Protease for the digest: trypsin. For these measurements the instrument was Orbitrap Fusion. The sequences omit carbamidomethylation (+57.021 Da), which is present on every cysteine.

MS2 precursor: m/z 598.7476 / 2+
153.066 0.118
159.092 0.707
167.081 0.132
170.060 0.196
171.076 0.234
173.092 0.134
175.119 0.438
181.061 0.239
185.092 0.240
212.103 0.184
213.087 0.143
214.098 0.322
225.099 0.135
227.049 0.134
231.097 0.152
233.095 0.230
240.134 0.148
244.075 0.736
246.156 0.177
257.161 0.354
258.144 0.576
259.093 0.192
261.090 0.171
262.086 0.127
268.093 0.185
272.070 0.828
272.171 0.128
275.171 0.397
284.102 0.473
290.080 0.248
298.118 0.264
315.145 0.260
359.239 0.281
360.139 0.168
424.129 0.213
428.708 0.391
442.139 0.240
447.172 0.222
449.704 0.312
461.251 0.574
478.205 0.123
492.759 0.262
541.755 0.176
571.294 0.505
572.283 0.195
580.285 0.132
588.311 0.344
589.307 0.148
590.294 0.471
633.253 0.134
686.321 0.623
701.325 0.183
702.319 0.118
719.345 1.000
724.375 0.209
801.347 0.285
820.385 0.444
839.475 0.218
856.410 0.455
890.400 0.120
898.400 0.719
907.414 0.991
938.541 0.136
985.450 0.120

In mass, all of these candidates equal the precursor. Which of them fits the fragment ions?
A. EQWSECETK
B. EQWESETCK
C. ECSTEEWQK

The answer is C. Per candidate, the matched b and y ions number 0 for A, 0 for B and 7 for C.

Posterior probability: 0.99
Annotation: 159.092 is imm. W, 257.161 is y2-H2O+, 258.144 is y2-NH3+, 262.086 is a2+, 272.070 is b2-H2O+, 275.171 is y2+, 290.080 is b2+, 360.139 is internal-TEE, 447.172 is internal-STEE, 461.251 is y3+, 572.283 is y4-H2O+, 590.294 is y4+, 701.325 is y5-H2O+, 702.319 is y5-NH3+, 719.345 is y5+, 820.385 is y6+, 890.400 is y7-NH3+, 907.414 is y7+